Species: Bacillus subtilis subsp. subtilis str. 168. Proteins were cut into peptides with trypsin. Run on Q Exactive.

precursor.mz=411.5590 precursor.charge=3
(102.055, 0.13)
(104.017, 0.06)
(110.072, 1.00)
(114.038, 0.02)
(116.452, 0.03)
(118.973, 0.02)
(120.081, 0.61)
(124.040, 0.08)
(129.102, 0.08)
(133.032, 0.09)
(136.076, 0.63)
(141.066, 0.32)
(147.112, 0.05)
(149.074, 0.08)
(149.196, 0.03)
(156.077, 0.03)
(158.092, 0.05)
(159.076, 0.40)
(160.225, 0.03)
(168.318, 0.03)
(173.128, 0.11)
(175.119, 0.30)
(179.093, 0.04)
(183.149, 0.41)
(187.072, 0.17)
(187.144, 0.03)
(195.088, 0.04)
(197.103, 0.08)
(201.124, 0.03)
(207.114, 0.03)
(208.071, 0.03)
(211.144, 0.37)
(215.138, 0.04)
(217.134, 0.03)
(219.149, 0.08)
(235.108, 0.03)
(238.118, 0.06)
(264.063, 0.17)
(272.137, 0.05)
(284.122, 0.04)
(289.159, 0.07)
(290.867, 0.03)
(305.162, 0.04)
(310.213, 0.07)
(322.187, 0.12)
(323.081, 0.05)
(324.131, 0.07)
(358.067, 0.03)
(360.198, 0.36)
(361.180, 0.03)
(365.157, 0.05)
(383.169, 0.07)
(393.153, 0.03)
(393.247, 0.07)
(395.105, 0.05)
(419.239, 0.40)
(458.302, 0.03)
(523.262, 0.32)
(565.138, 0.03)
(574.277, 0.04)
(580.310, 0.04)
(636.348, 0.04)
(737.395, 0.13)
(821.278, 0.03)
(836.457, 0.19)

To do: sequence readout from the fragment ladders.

The precursor's neutral mass is 1231.655 Da, given m/z 411.5590 and charge 3+.

Start at 19.018 (water plus a proton) and follow the y series from the C-terminus:
y1 175.119: +156.101 = R
y2 289.159: +114.040 = N
y3 360.198: +71.039 = A
y4 523.262: +163.064 = Y
y5 636.348: +113.086 = L/I
y6 737.395: +101.047 = T
y7 836.457: +99.062 = V
Last y ion to MH+: 396.21 = unidentified residues

Stepping through the b ions from the N-terminus, beginning from a proton (1.007):
b? 187.072: +186.065 = a gap, perhaps W, or A + D, or E + G
b? 284.122: +97.050 = P

b 284.122 plus y 836.457 differs from the neutral mass plus two protons by 113.09 = L/I

Reading, N- to C-terminus: <gap 186.065>PLVTLYANR (unresolved stretches are given as masses). Any L could be I.

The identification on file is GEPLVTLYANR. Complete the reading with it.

- GE: calculated 186.064, observed 186.065
Whole peptide: calculated 1231.656 Da, measured 1231.655.

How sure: very high, 99%
What each peak is: 175.119 -> y1 | 289.159 -> y2 | 360.198 -> y3 | 523.262 -> y4 | 636.348 -> y5 | 737.395 -> y6 | 836.457 -> y7 | 187.072 -> b2 | 284.122 -> b3 | 158.092 -> y1-NH3 | 272.137 -> y2-NH3 | 159.076 -> a2 | 310.213 -> internal PLV | 102.055 -> imm(E) | 136.076 -> imm(Y)